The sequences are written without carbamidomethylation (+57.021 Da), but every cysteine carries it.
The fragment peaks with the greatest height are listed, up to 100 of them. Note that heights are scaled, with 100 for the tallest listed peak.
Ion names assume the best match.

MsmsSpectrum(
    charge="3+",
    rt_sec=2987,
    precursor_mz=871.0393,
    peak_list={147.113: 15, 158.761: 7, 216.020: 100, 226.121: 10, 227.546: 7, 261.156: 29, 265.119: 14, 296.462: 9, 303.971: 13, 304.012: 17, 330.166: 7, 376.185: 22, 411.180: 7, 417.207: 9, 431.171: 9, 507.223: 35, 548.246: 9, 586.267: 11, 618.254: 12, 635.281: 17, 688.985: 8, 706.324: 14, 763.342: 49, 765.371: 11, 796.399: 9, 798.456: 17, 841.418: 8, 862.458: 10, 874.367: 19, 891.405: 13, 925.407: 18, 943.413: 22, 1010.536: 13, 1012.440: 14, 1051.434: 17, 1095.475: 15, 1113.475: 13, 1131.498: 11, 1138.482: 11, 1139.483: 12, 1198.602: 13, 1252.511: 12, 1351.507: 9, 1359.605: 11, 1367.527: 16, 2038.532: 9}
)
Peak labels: y(1)+ (147.113); y(2)+ (261.156); a(2)+ (265.119); internal-SLE (330.166); y(3)+ (376.185); y(4)+ (507.223); y(5)-NH3+ (618.254); y(5)+ (635.281); y(6)+ (706.324); y(7)+ (763.342); y(8)-NH3+ (874.367); y(8)+ (891.405); b(8)-H2O+ (925.407); b(8)+ (943.413); b(9)-H2O+ (1012.440); y(9)+ (1051.434); b(10)-H2O+ (1113.475); b(10)+ (1131.498); y(10)+ (1138.482); y(10)+ isotope (1139.483); y(11)+ (1252.511); b(12)+ (1359.605); y(12)+ (1367.527)
Ranking: {"EYPHSSLESTLDNSCQGAQMDNK": "very high"}
PTMs: only the fixed ones | Molecular formula: C105H163N31O43S2 | Precursor mass error: -0.1 ppm | Share of listed intensity explained: 55% | Bond coverage: 14 of 22 | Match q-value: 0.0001 | Protein match: Oxidation resistance protein 1 (NCOA7, F1MP72) | Organism: Bos taurus | Precursor neutral mass: 2610.096 Da | Order not shown by the fragments: E1-E8, S9-T10

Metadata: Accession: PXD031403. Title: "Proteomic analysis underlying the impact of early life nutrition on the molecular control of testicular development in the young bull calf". The origin of the sample is Bos taurus. Cleavage enzyme: trypsin. Instrument used: Q Exactive. Fragmentation used: HCD.